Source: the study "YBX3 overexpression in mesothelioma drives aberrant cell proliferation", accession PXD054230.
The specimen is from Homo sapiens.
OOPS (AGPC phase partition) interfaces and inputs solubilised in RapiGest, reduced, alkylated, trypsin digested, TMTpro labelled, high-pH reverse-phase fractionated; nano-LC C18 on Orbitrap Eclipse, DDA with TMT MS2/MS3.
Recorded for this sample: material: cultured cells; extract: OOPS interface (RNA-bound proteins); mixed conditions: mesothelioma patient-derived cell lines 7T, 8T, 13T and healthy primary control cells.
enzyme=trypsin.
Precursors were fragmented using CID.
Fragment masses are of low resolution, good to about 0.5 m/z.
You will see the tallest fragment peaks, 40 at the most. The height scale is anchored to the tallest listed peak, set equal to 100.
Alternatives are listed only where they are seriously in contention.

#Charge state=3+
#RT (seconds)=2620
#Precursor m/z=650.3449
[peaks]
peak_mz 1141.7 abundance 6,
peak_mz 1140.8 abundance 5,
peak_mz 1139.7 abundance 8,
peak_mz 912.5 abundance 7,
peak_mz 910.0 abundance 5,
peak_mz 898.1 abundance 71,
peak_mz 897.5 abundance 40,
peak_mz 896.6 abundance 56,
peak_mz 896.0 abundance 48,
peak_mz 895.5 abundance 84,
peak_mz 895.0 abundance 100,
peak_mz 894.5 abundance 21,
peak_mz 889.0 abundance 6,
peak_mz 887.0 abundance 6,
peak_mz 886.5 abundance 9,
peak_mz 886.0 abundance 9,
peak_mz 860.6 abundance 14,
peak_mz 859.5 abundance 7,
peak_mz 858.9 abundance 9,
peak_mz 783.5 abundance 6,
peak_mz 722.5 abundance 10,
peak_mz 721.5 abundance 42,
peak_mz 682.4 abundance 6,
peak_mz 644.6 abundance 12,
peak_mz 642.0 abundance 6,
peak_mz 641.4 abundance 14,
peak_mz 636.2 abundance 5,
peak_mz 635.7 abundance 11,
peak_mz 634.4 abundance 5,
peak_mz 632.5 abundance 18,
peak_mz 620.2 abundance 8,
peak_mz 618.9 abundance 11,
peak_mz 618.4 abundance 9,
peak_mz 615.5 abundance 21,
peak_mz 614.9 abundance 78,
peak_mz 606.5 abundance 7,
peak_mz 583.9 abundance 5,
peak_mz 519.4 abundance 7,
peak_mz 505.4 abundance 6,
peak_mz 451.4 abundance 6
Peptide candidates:
1. (tmtpro)-SITDC(cam)RETGSSK(tmtpro) (prob. 0.99)
Mods: a TMTpro tag on the N-terminus, carbamidomethylation on C5 and a TMTpro tag on K12 | Elemental formula: C67[13C]14H139N19[15N]4O29S | Explained intensity: 27% | Bond coverage: 7 of 11 | Protein: Ribonuclease pancreatic (RNASE1, P61823) | Location: 106-117 | Taxon: Bos taurus | Precursor neutral mass: 1948.013 Da | Termini: one end was not made by the enzyme
Assigned peaks: y1 451.4, b2 505.4, b6²⁺ 519.4, b7²⁺ 583.9, b3 606.5, y8²⁺ 614.9, b8²⁺ 634.4, parent-H2O³⁺ 644.6, y4 682.4, b4 721.5, b4 13C 722.5, y5 783.5, y6-H2O 894.5, y6 912.5